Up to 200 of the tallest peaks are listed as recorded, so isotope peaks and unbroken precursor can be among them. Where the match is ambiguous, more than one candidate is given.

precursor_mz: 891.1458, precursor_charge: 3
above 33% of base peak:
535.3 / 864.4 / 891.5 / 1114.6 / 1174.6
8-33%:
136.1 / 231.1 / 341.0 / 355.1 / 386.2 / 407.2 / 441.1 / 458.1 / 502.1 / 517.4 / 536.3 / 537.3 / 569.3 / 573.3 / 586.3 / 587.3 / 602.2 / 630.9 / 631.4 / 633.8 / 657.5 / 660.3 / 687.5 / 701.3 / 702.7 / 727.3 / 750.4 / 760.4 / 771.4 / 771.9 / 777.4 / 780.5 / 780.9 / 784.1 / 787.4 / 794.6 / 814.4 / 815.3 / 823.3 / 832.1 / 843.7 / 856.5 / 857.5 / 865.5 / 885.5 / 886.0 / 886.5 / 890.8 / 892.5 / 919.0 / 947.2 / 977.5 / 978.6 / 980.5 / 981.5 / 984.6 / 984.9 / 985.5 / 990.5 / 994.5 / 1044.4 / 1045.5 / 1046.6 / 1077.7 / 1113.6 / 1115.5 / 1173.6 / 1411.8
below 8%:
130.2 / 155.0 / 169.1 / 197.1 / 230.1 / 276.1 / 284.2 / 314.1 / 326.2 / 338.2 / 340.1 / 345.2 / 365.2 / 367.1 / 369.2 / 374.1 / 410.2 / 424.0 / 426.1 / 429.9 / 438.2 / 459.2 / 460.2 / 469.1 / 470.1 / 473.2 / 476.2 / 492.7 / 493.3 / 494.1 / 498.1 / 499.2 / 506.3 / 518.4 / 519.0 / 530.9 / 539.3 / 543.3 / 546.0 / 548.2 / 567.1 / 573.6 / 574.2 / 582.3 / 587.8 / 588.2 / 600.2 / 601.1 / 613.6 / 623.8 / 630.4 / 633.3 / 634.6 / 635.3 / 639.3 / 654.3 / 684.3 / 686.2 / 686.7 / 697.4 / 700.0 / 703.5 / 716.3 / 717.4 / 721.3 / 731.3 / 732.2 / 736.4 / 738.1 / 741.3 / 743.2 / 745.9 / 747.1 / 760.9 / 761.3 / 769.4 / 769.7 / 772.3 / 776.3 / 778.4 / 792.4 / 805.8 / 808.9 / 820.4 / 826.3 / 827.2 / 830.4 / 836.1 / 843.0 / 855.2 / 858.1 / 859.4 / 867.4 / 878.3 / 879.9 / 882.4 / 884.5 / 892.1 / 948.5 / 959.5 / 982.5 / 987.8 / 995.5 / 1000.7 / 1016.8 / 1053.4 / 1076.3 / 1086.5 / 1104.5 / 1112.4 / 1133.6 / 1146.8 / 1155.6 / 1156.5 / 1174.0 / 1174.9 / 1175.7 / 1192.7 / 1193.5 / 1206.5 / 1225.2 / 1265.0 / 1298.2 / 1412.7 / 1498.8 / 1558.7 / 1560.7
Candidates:
1. KPEFQAIAVEPSNSPVLSGGKPGPHK, 99%
Theoretical neutral mass: 2670.4129 Da
Error: +1.0 ppm
Explained intensity: 20%
Cleavages seen: 13 of 25
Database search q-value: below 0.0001
Species: Trichodesmium erythraeum
Measured neutral mass: 2670.416 Da
Stretches of unproven order: K1-A6, P11-N13, P15-V16, G19-K21, G23-P24, H25-K26
Peak assignments: 284.2 [y2] | 438.2 [y4] | 535.3 [y5] | 536.3 [y5 13C] | 630.9 [y13++] | 684.3 [b6-NH3] | 701.3 [b6] | 760.4 [y8-NH3] | 777.4 [y8] | 778.4 [y8 13C] | 814.4 [b7] | 864.4 [y9] | 865.5 [y9 13C] | 867.4 [b8-H2O] | 885.5 [b8] | 959.5 [y10-H2O] | 977.5 [y10] | 978.6 [y10 13C] | 984.6 [b9] | 1113.6 [b10] | 1173.6 [y12] | 1411.8 [b13] | 1412.7 [b13 13C] | 1498.8 [b14] | 1558.7 [y16]

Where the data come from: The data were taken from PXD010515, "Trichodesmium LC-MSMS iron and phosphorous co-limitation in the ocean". Origin (species): Trichodesmium erythraeum IMS101. Sample conditions: strain: IMS101. The protease used was trypsin. These spectra were measured on Orbitrap Fusion. Fragments were measured at unit resolution, so match them within 0.5 m/z.